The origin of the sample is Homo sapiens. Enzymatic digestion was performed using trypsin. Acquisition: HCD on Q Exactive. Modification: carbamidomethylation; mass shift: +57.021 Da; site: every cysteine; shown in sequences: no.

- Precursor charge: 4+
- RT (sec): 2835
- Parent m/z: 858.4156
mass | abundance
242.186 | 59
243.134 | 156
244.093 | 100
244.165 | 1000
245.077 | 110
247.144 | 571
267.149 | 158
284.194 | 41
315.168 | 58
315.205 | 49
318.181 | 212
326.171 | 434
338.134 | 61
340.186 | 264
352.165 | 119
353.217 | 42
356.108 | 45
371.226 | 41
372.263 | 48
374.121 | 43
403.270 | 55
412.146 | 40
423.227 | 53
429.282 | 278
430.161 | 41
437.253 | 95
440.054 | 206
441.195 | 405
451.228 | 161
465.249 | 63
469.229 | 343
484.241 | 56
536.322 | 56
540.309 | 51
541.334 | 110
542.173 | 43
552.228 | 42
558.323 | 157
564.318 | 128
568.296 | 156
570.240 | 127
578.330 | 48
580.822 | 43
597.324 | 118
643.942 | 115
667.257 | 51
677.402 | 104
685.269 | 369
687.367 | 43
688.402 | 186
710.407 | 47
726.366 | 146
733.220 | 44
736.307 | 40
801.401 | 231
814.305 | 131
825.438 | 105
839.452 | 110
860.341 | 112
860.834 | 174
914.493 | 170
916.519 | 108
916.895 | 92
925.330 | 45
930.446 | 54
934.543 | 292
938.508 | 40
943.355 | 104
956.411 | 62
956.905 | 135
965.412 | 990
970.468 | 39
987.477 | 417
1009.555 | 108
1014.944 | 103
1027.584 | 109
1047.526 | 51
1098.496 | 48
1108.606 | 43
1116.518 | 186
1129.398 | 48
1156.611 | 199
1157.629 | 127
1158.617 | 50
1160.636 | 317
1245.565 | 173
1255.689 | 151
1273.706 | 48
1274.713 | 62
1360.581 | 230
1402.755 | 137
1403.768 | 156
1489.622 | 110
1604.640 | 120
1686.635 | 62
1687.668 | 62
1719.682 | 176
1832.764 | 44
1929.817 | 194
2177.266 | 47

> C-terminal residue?
K, that is, lysine.

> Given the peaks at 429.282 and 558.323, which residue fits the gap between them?
The observed gap, 129.041, agrees with the residue mass of glutamate (E), 129.043.

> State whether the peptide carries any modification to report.
No, none to report.

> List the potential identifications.
VFFGLLKEPEIEVPLDDEDEEGENEEGKPK
Confidence: 99%

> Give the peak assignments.
244.165 is y2 | 965.412 is y17++ | 247.144 is b2 | 326.171 is internal-EVP | 987.477 is y9 | 441.195 is internal-PLDD | 685.269 is internal-PLDDED | 469.229 is internal-EPEI | 1160.636 is b10 | 934.543 is b8 | 429.282 is y4 | 340.186 is internal-PEI | 801.401 is y7 | 1360.581 is y12 | 318.181 is internal-FGL | 1929.817 is y17 | 1116.518 is y10 | 1719.682 is y15 | 1245.565 is y11 | 451.228 is b4 | 558.323 is y5 | 1403.768 is b12 isotope | 568.296 is internal-PEIEV | 243.134 is internal-EI | 1255.689 is b11-H2O | 1402.755 is b12 | 956.905 is y17-NH3++ | 564.318 is b5 | 570.240 is internal-PLDDE | 1604.640 is y14 | 352.165 is internal-FFG | 643.942 is y17+++ | 860.341 is y15++ | 1489.622 is y13 | 245.077 is internal-DE | 916.519 is b8-H2O | 677.402 is b6 | 1014.944 is y18++ | 244.093 is internal-EN | 916.895 is y16++ | 465.249 is internal-FFGL | 1274.713 is b11 isotope | 956.411 is y17-H2O++ | 242.186 is internal-LK | 315.168 is internal-EGK | 484.241 is internal-KEPE | 536.322 is a5 | 930.446 is y8 | 540.309 is y5-H2O | 1273.706 is b11 | 372.263 is y3 | 1098.496 is y10-H2O | 356.108 is internal-EDE-H2O | 1832.764 is y16 | 580.822 is b10++ | 374.121 is internal-EDE | 687.367 is y6 | 353.217 is internal-LKE-H2O | 371.226 is internal-LKE | 736.307 is y13-H2O++